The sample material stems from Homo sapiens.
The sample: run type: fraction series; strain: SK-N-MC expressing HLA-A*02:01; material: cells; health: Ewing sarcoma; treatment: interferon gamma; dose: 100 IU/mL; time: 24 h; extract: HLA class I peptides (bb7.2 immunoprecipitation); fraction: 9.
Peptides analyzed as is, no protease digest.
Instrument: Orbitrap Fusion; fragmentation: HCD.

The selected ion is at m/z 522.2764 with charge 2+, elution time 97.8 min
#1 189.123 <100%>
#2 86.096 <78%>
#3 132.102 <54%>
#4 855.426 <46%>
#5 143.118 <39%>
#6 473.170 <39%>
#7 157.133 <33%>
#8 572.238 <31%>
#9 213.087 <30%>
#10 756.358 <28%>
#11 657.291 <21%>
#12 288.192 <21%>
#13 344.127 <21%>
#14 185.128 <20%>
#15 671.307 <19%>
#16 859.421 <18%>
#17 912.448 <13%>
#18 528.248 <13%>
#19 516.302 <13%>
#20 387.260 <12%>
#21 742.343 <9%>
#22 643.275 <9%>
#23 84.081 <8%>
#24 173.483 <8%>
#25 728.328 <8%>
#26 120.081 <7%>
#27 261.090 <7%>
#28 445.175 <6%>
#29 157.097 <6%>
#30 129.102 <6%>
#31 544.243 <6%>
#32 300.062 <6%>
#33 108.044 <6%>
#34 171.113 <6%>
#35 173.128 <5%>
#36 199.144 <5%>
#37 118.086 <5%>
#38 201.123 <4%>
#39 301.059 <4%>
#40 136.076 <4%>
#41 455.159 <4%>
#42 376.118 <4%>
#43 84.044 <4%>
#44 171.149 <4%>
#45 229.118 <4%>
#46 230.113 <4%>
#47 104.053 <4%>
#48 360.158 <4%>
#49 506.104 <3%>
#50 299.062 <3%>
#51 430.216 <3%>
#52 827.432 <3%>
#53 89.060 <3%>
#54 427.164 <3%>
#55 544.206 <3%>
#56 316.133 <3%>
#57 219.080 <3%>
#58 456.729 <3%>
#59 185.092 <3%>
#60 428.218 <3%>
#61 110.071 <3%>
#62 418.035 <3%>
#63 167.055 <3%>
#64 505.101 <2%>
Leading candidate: ALPDMEVVGL, 99%
PTMs: none; Molecular formula: C46H78N10O15S; Theoretical neutral mass: 1042.5369 Da; Error: +1.3 ppm; Share of listed intensity explained: 79%; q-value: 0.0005; Source protein: Cytoplasmic dynein 1 heavy chain 1 (DYNC1H1, Q14204); Location: 2611-2620
Marked peaks:
#1 189.123 <100%> (y2+)
#2 86.096 <78%> (imm L/I)
#3 132.102 <54%> (y1+)
#4 855.426 <46%> (b8+)
#5 143.118 <39%> (?)
#6 473.170 <39%> (internal-PDME)
#7 157.133 <33%> (a2+)
#8 572.238 <31%> (internal-PDMEV)
#9 213.087 <30%> (internal-PD)
#10 756.358 <28%> (b7+)
#11 657.291 <21%> (b6+)
#12 288.192 <21%> (y3+)
#13 344.127 <21%> (internal-PDM)
#14 185.128 <20%> (b2+)
#15 671.307 <19%> (internal-PDMEVV)
#16 859.421 <18%> (y8+)
#17 912.448 <13%> (b9+)
#18 528.248 <13%> (b5+)
#19 516.302 <13%> (y5+)
#20 387.260 <12%> (y4+)
#21 742.343 <9%> (?)
#22 643.275 <9%> (?)
#23 84.081 <8%> (?)
#24 173.483 <8%> (?)
#25 728.328 <8%> (?)
#26 120.081 <7%> (?)
#27 261.090 <7%> (internal-ME)
#28 445.175 <6%> (?)
#29 157.097 <6%> (internal-VG)
#30 129.102 <6%> (internal-VG-CO)
#31 544.243 <6%> (?)
#32 300.062 <6%> (?)
#33 108.044 <6%> (?)
#34 171.113 <6%> (y2-H2O+)
#35 173.128 <5%> (?)
#36 199.144 <5%> (internal-VV)
#37 118.086 <5%> (?)
#38 201.123 <4%> (internal-EV-CO)
#39 301.059 <4%> (?)
#40 136.076 <4%> (?)
#41 455.159 <4%> (?)
#42 376.118 <4%> (internal-DME)
#43 84.044 <4%> (imm E-H2O)
#44 171.149 <4%> (internal-VV-CO)
#45 229.118 <4%> (internal-EV)
#46 230.113 <4%> (?)
#47 104.053 <4%> (imm M)
#48 360.158 <4%> (internal-MEV)
#49 506.104 <3%> (?)
#50 299.062 <3%> (?)
#51 430.216 <3%> (?)
#52 827.432 <3%> (a8+)
#53 89.060 <3%> (?)
#54 427.164 <3%> (?)
#55 544.206 <3%> (?)
#56 316.133 <3%> (?)
#57 219.080 <3%> (?)
#58 456.729 <3%> (?)
#59 185.092 <3%> (internal-PD-CO)
#60 428.218 <3%> (?)
#61 110.071 <3%> (?)
#62 418.035 <3%> (?)
#63 167.055 <3%> (?)
#64 505.101 <2%> (?)